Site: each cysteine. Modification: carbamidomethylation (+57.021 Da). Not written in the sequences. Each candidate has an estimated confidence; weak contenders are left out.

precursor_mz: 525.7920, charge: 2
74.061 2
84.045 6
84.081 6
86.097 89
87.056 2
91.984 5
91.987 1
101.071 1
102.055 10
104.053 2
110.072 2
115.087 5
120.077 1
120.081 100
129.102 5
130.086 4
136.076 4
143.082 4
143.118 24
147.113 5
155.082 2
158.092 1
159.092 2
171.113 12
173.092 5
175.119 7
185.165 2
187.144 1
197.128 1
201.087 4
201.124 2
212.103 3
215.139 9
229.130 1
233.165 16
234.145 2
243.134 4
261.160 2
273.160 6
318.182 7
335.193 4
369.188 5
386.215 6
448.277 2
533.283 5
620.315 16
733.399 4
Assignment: GLFISFPNR, firm
Modified residues: none
Chemical formula: C50H75N13O12
Calculated mass: 1049.5658 Da
Explained intensity: 74%
Protein match: NAD-dependent malic enzyme (maeA, A0AAW4AIY9)
Location: 121-129
Observed mass: 1049.569 Da
Matched peaks: 86.097 [immonium L/I], 87.056 [immonium N], 120.081 [immonium F], 143.118 [a2], 158.092 [y1-NH3], 171.113 [b2], 175.119 [y1], 201.124 [internal IS], 212.103 [internal PN], 233.165 [internal LF-CO], 261.160 [internal LF], 318.182 [b3], 369.188 [y3-NH3], 386.215 [y3], 533.283 [y4], 620.315 [y5], 733.399 [y6]

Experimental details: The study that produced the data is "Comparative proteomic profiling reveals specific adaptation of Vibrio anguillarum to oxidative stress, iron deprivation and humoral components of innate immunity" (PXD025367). Derived from Vibrio anguillarum. Digested with trypsin. The measurements used Q Exactive as the mass spectrometer and HCD for fragmentation.